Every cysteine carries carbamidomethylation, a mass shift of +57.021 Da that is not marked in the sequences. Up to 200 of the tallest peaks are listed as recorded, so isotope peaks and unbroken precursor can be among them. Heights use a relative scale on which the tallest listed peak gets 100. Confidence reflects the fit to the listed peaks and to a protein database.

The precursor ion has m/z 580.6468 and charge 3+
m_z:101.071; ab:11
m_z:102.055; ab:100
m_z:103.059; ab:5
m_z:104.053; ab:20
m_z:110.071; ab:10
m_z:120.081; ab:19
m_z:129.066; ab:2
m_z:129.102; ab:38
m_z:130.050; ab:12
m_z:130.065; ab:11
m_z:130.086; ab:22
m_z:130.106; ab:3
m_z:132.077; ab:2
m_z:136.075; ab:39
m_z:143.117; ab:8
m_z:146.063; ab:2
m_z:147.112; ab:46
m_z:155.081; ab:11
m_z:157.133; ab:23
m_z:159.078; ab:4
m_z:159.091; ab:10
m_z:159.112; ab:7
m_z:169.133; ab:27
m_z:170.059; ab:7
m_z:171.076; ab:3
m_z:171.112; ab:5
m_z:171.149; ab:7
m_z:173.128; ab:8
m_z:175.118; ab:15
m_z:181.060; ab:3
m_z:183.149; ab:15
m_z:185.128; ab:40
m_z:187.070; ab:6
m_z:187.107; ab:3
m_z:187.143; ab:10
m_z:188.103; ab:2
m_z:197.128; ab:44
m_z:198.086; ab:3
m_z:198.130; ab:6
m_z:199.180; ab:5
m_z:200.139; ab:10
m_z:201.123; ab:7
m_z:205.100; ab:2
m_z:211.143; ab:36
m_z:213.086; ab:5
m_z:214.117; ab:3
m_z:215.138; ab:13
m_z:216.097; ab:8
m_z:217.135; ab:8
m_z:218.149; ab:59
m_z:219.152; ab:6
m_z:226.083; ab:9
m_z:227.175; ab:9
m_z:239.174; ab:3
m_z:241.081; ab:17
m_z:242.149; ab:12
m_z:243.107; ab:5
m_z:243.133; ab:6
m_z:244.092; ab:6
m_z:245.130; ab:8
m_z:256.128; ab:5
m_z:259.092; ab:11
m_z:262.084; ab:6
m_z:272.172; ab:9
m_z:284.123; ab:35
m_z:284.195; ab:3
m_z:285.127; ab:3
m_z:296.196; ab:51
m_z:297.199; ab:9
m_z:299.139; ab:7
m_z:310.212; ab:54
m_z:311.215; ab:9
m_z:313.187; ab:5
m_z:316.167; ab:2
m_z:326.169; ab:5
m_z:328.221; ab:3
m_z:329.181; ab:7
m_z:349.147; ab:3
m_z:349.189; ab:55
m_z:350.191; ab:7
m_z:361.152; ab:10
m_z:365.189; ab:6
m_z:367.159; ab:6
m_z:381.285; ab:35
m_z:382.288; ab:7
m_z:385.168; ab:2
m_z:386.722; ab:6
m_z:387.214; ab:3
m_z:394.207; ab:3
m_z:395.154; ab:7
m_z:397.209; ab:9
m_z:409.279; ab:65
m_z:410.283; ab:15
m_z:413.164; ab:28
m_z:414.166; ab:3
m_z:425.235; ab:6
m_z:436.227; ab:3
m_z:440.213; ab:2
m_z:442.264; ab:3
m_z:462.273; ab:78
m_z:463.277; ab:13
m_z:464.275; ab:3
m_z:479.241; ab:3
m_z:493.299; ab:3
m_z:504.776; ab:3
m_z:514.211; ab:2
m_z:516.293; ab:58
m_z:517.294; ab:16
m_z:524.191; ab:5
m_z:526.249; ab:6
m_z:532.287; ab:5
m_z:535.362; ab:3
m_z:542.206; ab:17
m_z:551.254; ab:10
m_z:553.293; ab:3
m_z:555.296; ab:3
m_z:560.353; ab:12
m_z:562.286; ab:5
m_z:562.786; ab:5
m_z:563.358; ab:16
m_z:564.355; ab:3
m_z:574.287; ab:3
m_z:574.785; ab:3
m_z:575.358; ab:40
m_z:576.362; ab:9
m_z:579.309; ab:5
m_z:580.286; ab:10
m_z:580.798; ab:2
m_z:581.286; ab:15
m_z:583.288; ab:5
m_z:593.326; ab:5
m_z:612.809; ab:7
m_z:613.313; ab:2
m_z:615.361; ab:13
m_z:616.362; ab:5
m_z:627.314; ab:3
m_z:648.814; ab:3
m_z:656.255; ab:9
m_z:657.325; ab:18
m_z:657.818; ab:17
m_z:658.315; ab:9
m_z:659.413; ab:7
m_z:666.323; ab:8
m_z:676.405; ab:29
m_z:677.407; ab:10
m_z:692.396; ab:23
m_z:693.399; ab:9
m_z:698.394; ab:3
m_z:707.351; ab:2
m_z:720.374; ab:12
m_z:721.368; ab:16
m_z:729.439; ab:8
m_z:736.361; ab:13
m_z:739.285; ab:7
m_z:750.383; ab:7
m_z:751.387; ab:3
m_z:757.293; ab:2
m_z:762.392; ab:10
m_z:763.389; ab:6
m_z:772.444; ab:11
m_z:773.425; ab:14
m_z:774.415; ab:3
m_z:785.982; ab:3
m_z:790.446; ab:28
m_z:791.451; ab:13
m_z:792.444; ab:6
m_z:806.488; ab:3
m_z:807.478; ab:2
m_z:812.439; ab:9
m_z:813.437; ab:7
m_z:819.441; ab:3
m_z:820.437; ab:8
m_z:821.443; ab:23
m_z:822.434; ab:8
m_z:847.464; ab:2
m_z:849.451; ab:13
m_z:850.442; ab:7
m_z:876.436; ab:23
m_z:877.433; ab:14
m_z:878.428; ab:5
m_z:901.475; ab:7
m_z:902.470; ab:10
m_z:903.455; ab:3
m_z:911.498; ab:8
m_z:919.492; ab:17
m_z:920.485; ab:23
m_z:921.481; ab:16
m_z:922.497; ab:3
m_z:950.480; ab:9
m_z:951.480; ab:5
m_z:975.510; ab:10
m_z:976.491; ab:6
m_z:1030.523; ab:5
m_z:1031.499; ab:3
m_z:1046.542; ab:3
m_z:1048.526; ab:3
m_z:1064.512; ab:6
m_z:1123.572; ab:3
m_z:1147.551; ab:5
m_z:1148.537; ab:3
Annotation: 147.112 [y1 +K], 218.149 [y2 +A], 349.189 [y3 +M], 462.273 [y4 +L], 575.358 [y5 +I], 676.405 [y6 +T], 790.446 [y7 +N], 919.492 [y8 +E], 1048.526 [y9 +E], 666.323 [y12++ +PGE], 211.143 [b2 +LP], 310.212 [b3 +V], 409.279 [b4 +V], 563.358 [b6 +PG], 692.396 [b7 +E], 821.443 [b8 +E], 950.480 [b9 +E], 129.102 [y1-H2O], 130.086 [y1-NH3], 200.139 [y2-H2O], 201.123 [y2-NH3], 772.444 [y7-H2O], 773.425 [y7-NH3], 386.722 [y7-H2O++], 387.214 [y7-NH3++], 901.475 [y8-H2O], 902.470 [y8-NH3], 1030.523 [y9-H2O], 1031.499 [y9-NH3], 657.325 [y12-H2O++], 657.818 [y12-NH3++], 707.351 [y13-NH3++], 1147.551 [b11-H2O], 1148.537 [b11-NH3], 183.149 [a2], 381.285 [a4], 535.362 [a6], 284.123 [internal-PGE], 296.196 [internal-PVV], 316.167 [internal-LMA], 328.221 [internal-TIL], 329.181 [internal-NTI], 413.164 [internal-PGEE], 442.264 [internal-NTIL], 542.206 [internal-PGEEE], 579.309 [internal-PVVPGE], 656.255 [internal-PGEEEN], 102.055 [imm E], 104.053 [imm M], 103.059 [imm E isotope], 219.152 [y2 isotope], 285.127 [internal-PGE isotope], 297.199 [internal-PVV isotope], 311.215 [b3 isotope], 350.191 [y3 isotope], 382.288 [a4 isotope], 410.283 [b4 isotope], 414.166 [internal-PGEE isotope], 463.277 [y4 isotope], 576.362 [y5 isotope], 658.315 [y12-NH3++ isotope], 677.407 [y6 isotope], 693.399 [b7 isotope], 791.451 [y7 isotope], 951.480 [b9 isotope]
Candidate sequences:
- LPVVPGEEENTILMAK [98%]
PTMs: none
Chemical formula: C77H130N18O25S
Theoretical neutral mass: 1738.9175 Da
Matched intensity: 53%
Bond coverage: 13 of 15

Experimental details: Sample species: Homo sapiens. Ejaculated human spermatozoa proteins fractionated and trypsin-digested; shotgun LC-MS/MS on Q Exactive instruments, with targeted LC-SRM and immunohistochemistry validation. The sample: material: ejaculated spermatozoa. The proteins underwent trypsin digestion. The peptide ions were fragmented by HCD.